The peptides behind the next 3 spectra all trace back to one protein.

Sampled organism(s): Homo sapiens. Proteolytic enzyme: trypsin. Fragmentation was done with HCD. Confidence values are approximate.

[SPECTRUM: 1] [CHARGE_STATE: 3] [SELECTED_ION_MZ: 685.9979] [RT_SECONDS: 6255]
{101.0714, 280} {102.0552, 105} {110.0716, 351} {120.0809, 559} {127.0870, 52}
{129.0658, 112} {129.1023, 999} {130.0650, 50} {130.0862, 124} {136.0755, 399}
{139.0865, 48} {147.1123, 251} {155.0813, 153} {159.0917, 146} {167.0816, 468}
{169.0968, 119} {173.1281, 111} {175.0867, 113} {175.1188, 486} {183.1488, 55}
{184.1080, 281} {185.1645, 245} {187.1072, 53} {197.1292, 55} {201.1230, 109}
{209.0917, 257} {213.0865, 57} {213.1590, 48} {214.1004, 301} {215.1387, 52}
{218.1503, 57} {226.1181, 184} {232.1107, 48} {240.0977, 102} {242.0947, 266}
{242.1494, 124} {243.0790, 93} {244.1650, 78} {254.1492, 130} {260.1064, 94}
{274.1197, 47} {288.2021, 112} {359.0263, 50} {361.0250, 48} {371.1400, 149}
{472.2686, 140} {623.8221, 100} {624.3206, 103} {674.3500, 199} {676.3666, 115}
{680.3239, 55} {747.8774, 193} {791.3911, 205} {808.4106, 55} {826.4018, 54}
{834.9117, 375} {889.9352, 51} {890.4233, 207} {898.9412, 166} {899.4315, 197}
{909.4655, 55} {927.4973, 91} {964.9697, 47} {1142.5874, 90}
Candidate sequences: {"QMQSSFTSSEQELERLR": 0.99}
What each peak is:
mz,ion
101.0714,a1
102.0552,immonium E
120.0809,immonium F
175.1188,y1
232.1107,a2
242.0947,b2-18
243.0790,b2-17
260.1064,b2
288.2021,y2
371.1400,b3-17
472.2686,y7^2
623.8221,y10^2
624.3206,y10^2 M+1
674.3500,y11^2
680.3239,parent-17^3
747.8774,y12^2
791.3911,y13^2
826.4018,y14-17^2
834.9117,y14^2
889.9352,y15-18^2
890.4233,y15-17^2
898.9412,y15^2
1142.5874,y9-17

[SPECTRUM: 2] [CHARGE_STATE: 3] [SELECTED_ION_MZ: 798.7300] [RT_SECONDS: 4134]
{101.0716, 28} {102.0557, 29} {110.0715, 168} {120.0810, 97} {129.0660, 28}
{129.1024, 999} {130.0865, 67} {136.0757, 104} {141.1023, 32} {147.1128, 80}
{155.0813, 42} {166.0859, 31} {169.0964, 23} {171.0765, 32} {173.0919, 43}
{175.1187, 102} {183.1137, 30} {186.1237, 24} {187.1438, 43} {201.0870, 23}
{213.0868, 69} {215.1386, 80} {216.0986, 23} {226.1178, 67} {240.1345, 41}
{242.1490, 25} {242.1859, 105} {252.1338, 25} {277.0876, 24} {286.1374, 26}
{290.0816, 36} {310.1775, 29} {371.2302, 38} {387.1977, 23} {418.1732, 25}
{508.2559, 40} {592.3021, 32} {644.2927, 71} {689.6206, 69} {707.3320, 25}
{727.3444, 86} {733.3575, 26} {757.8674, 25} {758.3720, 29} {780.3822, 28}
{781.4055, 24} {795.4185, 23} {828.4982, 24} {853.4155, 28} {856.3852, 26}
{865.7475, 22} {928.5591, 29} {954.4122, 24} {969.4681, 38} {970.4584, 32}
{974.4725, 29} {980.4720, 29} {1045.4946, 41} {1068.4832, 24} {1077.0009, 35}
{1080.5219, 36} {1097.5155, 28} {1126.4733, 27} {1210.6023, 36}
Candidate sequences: {"LKEADEM[Oxidation]HTLLQLEC[Carbamidomethyl]EKYK": 0.99}
What each peak is:
mz,ion
101.0716,immonium Q
102.0557,immonium E
110.0715,immonium H
129.1024,y1-18
130.0865,y1-17
136.0757,immonium Y
147.1128,y1
242.1859,b2
310.1775,y2
371.2302,b3
418.1732,int C[Carbamidomethyl]EK
727.3444,y5
781.4055,y12^2
856.3852,y6
969.4681,y7
970.4584,b16-17^2
1068.4832,y17-17^2
1077.0009,y17^2
1097.5155,y8
1210.6023,y9

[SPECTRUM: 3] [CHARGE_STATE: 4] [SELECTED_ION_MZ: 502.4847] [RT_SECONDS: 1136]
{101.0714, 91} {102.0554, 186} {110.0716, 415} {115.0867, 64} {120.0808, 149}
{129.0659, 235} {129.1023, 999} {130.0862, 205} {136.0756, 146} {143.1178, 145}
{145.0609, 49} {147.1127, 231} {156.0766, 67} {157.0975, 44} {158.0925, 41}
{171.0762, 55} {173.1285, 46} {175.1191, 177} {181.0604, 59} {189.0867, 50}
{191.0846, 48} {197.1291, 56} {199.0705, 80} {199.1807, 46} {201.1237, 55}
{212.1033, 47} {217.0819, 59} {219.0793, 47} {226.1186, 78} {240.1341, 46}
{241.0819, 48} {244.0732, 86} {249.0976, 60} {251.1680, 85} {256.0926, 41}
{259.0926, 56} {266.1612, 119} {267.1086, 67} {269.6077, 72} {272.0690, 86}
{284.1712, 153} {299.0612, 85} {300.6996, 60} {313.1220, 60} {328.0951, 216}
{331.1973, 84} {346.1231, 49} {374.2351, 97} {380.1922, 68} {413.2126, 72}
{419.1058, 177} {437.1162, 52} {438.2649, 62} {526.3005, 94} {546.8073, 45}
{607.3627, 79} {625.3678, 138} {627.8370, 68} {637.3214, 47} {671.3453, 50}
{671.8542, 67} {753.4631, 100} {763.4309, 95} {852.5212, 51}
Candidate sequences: {"EC[Carbamidomethyl]M[Oxidation]AGTSGSEEVKVLEHK": 0.99}
What each peak is:
mz,ion
102.0554,a1
110.0716,immonium H
129.1023,y1-18
130.0862,y1-17
147.1127,y1
266.1612,y2-18
272.0690,b2-18
284.1712,y2
346.1231,int SEE
380.1922,int LEH
413.2126,y3
419.1058,b3-18
437.1162,b3
526.3005,y4
546.8073,y9-18^2
607.3627,y5-18
625.3678,y5
627.8370,y11^2
671.3453,y12^2
753.4631,y6
852.5212,y7

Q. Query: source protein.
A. Kinectin (KTN1, Q86UP2).

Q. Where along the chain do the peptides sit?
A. ECMAGTSGSEEVKVLEHK (1104-1121), LKEADEMHTLLQLECEKYK (1122-1140), QMQSSFTSSEQELERLR (1177-1193).

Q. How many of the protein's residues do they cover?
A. The covered part amounts to 54 of 1357 residues (4%).